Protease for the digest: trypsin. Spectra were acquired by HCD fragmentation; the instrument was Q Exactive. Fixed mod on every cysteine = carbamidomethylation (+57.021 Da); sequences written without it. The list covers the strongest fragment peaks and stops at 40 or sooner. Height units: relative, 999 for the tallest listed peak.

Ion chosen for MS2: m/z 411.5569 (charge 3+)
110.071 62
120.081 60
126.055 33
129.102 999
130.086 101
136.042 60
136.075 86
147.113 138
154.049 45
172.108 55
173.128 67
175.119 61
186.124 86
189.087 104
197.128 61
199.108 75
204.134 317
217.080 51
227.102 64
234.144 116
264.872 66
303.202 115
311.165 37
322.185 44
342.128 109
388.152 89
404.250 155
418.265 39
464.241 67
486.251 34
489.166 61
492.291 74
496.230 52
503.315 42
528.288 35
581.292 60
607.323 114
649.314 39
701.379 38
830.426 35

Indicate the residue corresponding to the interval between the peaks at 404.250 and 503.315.
The gap is 99.065, which matches valine (V), residue mass 99.068.

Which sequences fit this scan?
IKPEDM[+15.9949]VTVGK [near certain]

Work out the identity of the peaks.
129.102 is y1-18, 204.134 is y2, 404.250 is y4, 147.113 is y1, 303.202 is y3, 342.128 is int. PED, 130.086 is y1-17, 186.124 is y2-18, 489.166 is int. PEDM[+15.9949], 503.315 is y5, 701.379 is y7-64, 830.426 is y8-64

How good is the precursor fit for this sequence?
The error is +0.5 ppm, given a calculated m/z of 411.5567.